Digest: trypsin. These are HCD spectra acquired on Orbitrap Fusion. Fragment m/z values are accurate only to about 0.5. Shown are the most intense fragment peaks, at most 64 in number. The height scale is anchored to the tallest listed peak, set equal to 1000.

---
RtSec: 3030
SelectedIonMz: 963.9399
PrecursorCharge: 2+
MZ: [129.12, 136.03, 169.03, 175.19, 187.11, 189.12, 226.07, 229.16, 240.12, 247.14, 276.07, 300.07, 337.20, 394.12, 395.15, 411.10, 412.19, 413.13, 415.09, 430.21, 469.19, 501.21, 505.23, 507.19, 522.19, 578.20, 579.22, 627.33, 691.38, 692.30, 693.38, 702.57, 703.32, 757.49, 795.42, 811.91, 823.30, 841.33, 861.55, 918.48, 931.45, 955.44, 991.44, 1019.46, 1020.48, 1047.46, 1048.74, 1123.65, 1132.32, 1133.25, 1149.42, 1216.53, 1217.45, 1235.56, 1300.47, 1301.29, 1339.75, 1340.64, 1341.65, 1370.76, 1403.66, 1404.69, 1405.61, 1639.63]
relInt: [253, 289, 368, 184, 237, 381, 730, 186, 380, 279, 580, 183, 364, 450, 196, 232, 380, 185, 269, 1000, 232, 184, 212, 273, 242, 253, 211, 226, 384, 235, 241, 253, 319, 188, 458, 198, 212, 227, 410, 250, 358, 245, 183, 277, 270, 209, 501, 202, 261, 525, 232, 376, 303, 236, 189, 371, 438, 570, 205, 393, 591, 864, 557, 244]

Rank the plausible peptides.
ADIDYNTSEAHTTYGVIG, confident

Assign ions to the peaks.
  136.03 Y immonium
  169.03 b2-H2O+
  187.11 b2+
  189.12 y2+
  300.07 b3+
  415.09 b4+
  578.20 b5+
  693.38 y7-NH3+
  918.48 y9+
  991.44 b9-H2O+
  1047.46 y10+
  1235.56 y12+
  1300.47 b12-H2O+
  1639.63 b15+

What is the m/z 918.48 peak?
The ion at m/z 918.48 is y9+, corresponding to the last 9 residues (AHTTYGVIG), charge 1+.

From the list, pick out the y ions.
y2, y9, y10 and y12.

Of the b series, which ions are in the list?
b2, b3, b4, b5 and b15.

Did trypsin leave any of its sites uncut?
There are none.